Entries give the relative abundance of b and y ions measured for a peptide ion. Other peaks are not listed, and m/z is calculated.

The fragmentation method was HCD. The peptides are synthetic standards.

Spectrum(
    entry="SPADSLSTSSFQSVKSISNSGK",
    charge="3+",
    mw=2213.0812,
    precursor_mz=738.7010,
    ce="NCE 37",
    x=[147.113,185.092,204.134,256.129,291.166,371.156,405.209,458.188,492.241,571.272,605.325,641.344,658.304,684.859,692.357,728.376,761.873,778.899,820.452,822.415,919.521,1006.553,1034.495,1134.611,1281.680,1368.712,1455.744,1643.823],
    intensity=[270,1000,350,600,440,620,160,190,780,120,240,110,60,100,830,170,50,130,770,190,220,500,50,230,130,120,120,60],
    annotation=["y1","b2","y2","b3","y3","b4","y4","b5","y5","b6","y6","y12++","b7","y13++","y7","y14++","b15++","y15++","y8","y16++","y9","y10","b21++","y11","y12","y13","y14","y16"]
)

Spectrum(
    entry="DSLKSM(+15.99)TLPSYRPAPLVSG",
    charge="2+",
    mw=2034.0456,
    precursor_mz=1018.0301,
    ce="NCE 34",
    x=[163.071,203.066,262.140,316.150,444.245,472.277,495.252,531.277,640.366,678.313,698.350,779.360,782.395,796.468,860.459,887.464,892.444,959.531,960.517,1046.563,1143.616,1256.700,1357.747,1591.815],
    intensity=[10,80,20,30,60,90,40,130,60,40,20,10,20,50,40,20,40,40,10,60,1000,150,140,10],
    annotation=["y2","b2","y3","b3","b4","y5","b9++","b5","y7","b6","b12++","b7","b14++","y8","y16++","b16++","b8","y9","y18++","y10","y11","y12","y13","y15"]
)

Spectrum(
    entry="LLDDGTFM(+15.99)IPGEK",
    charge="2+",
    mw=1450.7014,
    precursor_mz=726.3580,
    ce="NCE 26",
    x=[147.113,227.175,276.155,333.177,342.202,430.230,457.229,498.247,514.251,543.314,555.760,613.274,615.298,669.816,690.349,762.367,837.417,909.402,938.465,995.487,1022.486,1110.514,1225.541,1338.625],
    intensity=[30,390,10,50,140,1000,90,10,20,110,20,40,30,90,110,20,240,80,100,230,80,210,780,60],
    annotation=["y1","b2","y2","y3","b3","y4","b4","y9++","b5","y5","y10++","y11++","b6","y12++","y6","b7","y7","b8","y8","y9","b9","y10","y11","y12"]
)

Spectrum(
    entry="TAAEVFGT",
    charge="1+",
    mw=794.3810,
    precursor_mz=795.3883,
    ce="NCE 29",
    x=[120.066,173.092,244.129,324.155,373.172,423.224,472.240,619.309],
    intensity=[80,120,180,170,1000,170,970,500],
    annotation=["y1","b2","b3","y3","b4","y4","b5","b6"]
)

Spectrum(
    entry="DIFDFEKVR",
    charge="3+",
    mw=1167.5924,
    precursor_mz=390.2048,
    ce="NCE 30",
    x=[175.119,229.118,274.187,339.700,397.214,402.282,470.748,531.325,678.393,793.420],
    intensity=[256,103,205,615,641,564,718,667,1000,718],
    annotation=["y1","b2","y2","y5++","y6++","y3","y7++","y4","y5","y6"]
)

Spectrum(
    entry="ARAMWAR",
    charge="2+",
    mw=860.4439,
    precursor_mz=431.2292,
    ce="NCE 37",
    x=[175.119,228.146,246.156,299.183,308.655,395.711,430.223,432.235,563.276,616.302,634.313,687.340],
    intensity=[970,160,120,80,30,60,390,240,370,360,1000,140],
    annotation=["y1","b2","y2","b3","b5++","y6++","b4","y3","y4","b5","y5","b6"]
)

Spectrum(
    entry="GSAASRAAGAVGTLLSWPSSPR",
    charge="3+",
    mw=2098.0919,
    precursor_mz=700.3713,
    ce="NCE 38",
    x=[175.119,216.098,272.172,287.135,359.204,365.188,400.704,446.236,450.238,478.749,529.273,530.268,543.289,601.305,672.342,729.364,800.401,816.400,899.469,929.484,956.491,1042.568,1057.538,1143.616,1170.623,1200.637,1283.707,1370.743],
    intensity=[70,20,80,20,60,20,60,100,30,20,30,30,1000,20,60,370,350,630,180,320,110,60,150,70,80,50,10,20],
    annotation=["y1","b3","y2","b4","y3","y6++","b10++","y4","b11++","b12++","b13++","b6","y5","b7","b8","b9","b10","y7","b11","y8","b12","y9","b13","y10","b14","y11","b15","y13"]
)

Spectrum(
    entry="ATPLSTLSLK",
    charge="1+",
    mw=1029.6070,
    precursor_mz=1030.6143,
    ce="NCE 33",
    x=[147.113,173.092,260.197,270.145,347.229,383.229,460.313,470.261,561.361,571.309,648.393,684.393,761.477,771.425,858.529,884.509,959.577],
    intensity=[100,20,70,70,350,260,320,90,280,100,560,130,30,100,1000,50,70],
    annotation=["y1","b2","y2","b3","y3","b4","y4","b5","y5","b6","y6","b7","y7","b8","y8","b9","y9"]
)

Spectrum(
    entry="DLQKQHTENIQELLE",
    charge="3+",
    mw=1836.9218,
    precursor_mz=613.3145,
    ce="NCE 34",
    x=[148.060,229.118,261.145,357.177,426.222,490.743,503.271,547.765,604.307,613.330,668.336,677.336,732.857,750.389,789.400,851.437,980.480,1094.522,1207.607],
    intensity=[1000,150,430,100,20,60,10,380,390,300,350,10,540,50,80,60,90,60,70],
    annotation=["y1","b2","y2","b3","b7++","b8++","y4","b9++","b10++","b5","b11++","y11++","b12++","b6","b13++","b7","b8","b9","b10"]
)

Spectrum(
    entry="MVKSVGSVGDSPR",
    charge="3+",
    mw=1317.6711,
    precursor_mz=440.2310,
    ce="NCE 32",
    x=[175.119,231.116,272.172,315.664,359.211,423.231,446.243,474.231,531.252,544.788,602.333,630.321,689.365,717.353,774.374,873.442,960.482],
    intensity=[50,40,70,10,450,10,20,130,1000,40,30,80,110,20,40,20,60],
    annotation=["y1","b2","y2","y6++","b3","b9++","b4","y4","y5","y11++","b6","y6","b7","y7","y8","y9","b10"]
)

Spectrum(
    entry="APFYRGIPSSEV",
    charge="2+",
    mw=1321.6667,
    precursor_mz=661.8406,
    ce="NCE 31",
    x=[118.086,169.097,247.129,334.161,451.748,518.246,603.301,635.330,692.352,805.436,989.520,1007.516,1076.552,1154.584,1205.595],
    intensity=[70,160,130,70,60,590,100,70,70,1000,180,100,310,140,150],
    annotation=["y1","b2","y2","y3","b8++","y5","b11++","b5","b6","b7","b9","y9","b10","y10","b11"]
)

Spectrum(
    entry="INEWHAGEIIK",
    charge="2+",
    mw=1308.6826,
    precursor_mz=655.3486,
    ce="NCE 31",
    x=[147.113,228.134,260.197,357.177,373.281,384.224,469.212,477.264,502.324,541.785,543.256,559.345,598.807,630.382,680.315,751.352,767.441,808.374,937.416,953.520,1050.500,1082.563,1163.584,1196.606],
    intensity=[670,630,430,600,110,220,80,240,30,240,40,360,690,730,180,160,1000,230,750,520,590,330,180,170],
    annotation=["y1","b2","y2","b3","y3","y7++","b8++","y8++","y4","y9++","b4","y5","y10++","y6","b5","b6","y7","b7","b8","y8","b9","y9","b10","y10"]
)